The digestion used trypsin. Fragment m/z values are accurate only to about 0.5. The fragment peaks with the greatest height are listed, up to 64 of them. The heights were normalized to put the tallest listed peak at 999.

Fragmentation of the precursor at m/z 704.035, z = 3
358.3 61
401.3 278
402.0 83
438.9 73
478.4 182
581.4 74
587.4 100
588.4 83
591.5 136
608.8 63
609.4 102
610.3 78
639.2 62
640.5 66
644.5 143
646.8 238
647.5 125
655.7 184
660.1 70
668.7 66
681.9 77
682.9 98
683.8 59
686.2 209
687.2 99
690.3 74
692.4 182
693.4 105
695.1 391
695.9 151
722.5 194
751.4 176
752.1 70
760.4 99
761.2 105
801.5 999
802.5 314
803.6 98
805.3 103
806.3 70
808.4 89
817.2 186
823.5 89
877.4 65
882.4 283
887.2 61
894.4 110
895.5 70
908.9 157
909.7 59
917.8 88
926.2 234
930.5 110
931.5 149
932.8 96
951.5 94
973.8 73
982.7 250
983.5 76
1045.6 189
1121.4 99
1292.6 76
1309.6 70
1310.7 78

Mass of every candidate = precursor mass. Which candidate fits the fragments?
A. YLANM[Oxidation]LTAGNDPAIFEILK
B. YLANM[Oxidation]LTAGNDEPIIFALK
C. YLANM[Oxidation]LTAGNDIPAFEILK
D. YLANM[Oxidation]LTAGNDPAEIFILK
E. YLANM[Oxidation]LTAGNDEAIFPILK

(B)
Number of matched b and y ions: 14 for A, 19 for B, 15 for C, 14 for D and 17 for E.

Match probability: 99%
Explained peaks:
| m/z | ion |
|---|---|
| 401.3 | y7++ |
| 478.4 | y4 |
| 581.4 | a5 |
| 591.5 | y5 |
| 608.8 | y11++ |
| 644.5 | y12++ |
| 655.7 | b12++ |
| 695.1 | y13++ |
| 722.5 | b6 |
| 751.4 | y14++ or b14-H2O++ |
| 760.4 | b14++ |
| 801.5 | y7 |
| 802.5 | y7 isotope |
| 817.2 | b15++ |
| 823.5 | b7 |
| 877.4 | b8-NH3 |
| 882.4 | y16++ |
| 894.4 | b8 |
| 895.5 | b8 isotope |
| 917.8 | y17++ |
| 926.2 | b17++ |
| 930.5 | y8 |
| 951.5 | b9 |
| 982.7 | b18++ |
| 1045.6 | y9 |
| 1292.6 | b12-NH3 |
| 1309.6 | b12 |